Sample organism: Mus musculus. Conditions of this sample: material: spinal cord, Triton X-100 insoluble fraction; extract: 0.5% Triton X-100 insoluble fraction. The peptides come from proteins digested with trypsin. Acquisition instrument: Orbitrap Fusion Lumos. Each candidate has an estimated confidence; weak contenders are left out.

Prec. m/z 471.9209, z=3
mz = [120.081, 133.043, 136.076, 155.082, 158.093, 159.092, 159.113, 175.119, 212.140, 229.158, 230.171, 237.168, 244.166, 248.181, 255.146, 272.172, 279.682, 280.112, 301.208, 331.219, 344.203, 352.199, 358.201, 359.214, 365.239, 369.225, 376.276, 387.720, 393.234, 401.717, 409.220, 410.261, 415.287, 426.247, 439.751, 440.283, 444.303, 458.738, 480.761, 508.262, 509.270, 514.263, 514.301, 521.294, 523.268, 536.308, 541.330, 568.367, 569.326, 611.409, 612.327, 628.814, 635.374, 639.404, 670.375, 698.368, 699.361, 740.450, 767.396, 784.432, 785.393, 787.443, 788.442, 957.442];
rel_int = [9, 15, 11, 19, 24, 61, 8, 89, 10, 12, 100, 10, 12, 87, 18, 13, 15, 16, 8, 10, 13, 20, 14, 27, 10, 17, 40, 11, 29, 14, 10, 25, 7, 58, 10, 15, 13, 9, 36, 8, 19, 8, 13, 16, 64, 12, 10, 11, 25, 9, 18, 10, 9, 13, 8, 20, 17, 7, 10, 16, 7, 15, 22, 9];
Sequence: (tmt)-AREESWGPPR
Confidence: 0.99
PTMs: a TMT 6/10/11-plex tag on the N-terminus
Molecular formula: C59[13C]4H97N18[15N]O18
Calculated monoisotopic mass: 1412.7364 Da
Bonds covered: 8 of 9
Source protein: Eukaryotic translation initiation factor 3 subunit A (Eif3a, P23116)
Residues: 1145-1154
Taxon: Mus musculus
Precursor neutral mass: 1412.741 Da
Order not shown by the fragments: none
Identified fragments: 155.082 int. GP | 158.093 y1-NH3 | 159.092 W immonium | 175.119 y1 | 229.158 b2++ | 230.171 whole tag | 255.146 y2-NH3 | 272.172 y2 | 301.208 b1 | 352.199 y3-NH3 | 358.201 b4++ | 369.225 y3 | 401.717 b5++ | 409.220 y4-NH3 | 426.247 y4 | 440.283 b2-NH3 | 514.263 b7-H2O++ | 523.268 b7++ | 569.326 b3-NH3 | 612.327 y5 | 698.368 b4-NH3 | 699.361 y6 | 785.393 b5-NH3 | 957.442 y8